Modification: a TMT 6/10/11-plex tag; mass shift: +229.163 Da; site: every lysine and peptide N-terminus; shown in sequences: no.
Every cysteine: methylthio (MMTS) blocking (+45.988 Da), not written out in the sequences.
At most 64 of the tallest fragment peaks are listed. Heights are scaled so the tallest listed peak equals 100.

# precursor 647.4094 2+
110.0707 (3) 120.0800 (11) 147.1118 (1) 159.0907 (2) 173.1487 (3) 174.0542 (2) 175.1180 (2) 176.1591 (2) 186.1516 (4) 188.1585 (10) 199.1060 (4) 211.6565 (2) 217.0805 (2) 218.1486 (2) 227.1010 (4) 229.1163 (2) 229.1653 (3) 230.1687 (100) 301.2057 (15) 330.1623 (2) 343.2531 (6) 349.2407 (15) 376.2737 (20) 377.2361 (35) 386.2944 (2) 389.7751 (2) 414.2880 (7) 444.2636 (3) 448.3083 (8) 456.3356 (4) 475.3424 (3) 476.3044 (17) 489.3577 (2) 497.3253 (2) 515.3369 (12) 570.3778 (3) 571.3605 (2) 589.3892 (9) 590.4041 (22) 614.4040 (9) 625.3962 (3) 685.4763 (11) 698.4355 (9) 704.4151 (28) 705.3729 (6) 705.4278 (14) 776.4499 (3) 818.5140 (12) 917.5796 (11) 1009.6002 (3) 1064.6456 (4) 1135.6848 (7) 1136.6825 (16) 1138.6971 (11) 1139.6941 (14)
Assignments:
376.2737	y1
489.3577	y2
590.4041	y3
705.4278	y4
818.5140	y5
917.5796	y6
377.2361	b1
476.3044	b2
589.3892	b3
704.4151	b4
349.2407	a1
448.3083	a2
330.1623	internal LDT
120.0800	immonium F
230.1687	intact tag
ID: FVLDTLK, 99%
Theoretical neutral mass: 1292.8110 Da | Explained intensity: 60% | Backbone bonds with an ion: 6 of 6 | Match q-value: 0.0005 | Protein: Bifunctional epoxide hydrolase 2 (Ephx2, P80299) | Residues: 168-174 | Protein's organism: Rattus norvegicus

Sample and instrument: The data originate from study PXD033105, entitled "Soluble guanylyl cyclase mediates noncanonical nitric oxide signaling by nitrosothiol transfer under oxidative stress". Organisms in this study: Mus musculus and Rattus norvegicus. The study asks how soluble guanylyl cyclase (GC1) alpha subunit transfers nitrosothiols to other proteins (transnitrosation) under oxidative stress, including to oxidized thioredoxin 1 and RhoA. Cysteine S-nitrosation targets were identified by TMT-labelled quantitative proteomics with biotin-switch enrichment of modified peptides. Proteins digested with trypsin, TMT 10-plex labelled, pooled, high-pH RP fractionated; biotinylated (formerly S-nitrosated) peptides enriched by avidin affinity; nano-LC C18 on Orbitrap, data-dependent CID MS/MS. Proteolytic enzyme: trypsin. The instrument in this experiment was Q Exactive HF.